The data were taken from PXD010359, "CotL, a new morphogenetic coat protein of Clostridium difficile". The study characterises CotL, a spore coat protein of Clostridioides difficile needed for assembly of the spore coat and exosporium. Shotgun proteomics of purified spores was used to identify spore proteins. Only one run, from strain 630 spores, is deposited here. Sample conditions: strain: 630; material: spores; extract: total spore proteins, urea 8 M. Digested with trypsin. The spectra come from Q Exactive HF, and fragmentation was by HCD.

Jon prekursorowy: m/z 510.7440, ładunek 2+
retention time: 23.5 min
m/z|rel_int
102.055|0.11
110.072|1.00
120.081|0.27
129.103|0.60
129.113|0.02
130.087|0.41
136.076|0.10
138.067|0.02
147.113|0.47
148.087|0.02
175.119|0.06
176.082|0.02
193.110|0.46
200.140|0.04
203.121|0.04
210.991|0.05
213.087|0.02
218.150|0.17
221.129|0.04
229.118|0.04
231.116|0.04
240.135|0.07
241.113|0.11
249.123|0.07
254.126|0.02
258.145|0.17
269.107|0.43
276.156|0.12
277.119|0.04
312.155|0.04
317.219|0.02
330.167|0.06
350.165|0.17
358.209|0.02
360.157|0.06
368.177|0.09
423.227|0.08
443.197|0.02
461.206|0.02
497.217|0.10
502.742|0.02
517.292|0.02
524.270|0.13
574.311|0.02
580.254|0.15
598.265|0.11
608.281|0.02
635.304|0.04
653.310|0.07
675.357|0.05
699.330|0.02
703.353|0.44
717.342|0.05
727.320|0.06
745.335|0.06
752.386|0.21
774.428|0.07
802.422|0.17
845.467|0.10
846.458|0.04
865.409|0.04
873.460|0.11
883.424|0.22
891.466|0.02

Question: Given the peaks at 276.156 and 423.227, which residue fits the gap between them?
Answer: The residue matching the gap of 147.071 is phenylalanine (F), residue mass 147.068.

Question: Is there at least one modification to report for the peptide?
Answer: No reportable modification.

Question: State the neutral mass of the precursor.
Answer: That works out to 1019.473 Da: (m/z − 1.00728) × 2.

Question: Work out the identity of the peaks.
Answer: y1 +K (147.113); y2 +E (276.156); y3 +F (423.227); y4 +T (524.270); y5 +E (653.310); y6 +V (752.386); y7 +M (883.424); b2 +HM (269.107); b3 +V (368.177); b4 +E (497.217); b5 +T (598.265); b6 +F (745.335); y1-H2O (129.103); y1-NH3 (130.087); y2-H2O (258.145); y4-NH3 2+ (254.126); y5-H2O (635.304); y7-H2O (865.409); b3-H2O (350.165); b5-H2O (580.254); b6-H2O (727.320); a2 (241.113); a6 (717.342); internal MV-CO (203.121); internal TF-CO (221.129); internal VE (229.118); internal MV (231.116); internal TF (249.123); internal FE (277.119); internal VET-H2O (312.155); internal VET (330.167); internal MVE (360.157); internal MVET (461.206); imm(E) (102.055); imm(H) (110.072); imm(F) (120.081)

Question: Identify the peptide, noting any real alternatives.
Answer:
* HMVETFEK	0.99
Probably co-isolated: NRVFGEVAK, 2+, precursor 510.29. Ions: y2 (218.150); y3 (317.219); b4 (517.292); b5 (574.311); b6 (703.353); b7 (802.422); b8 (873.460)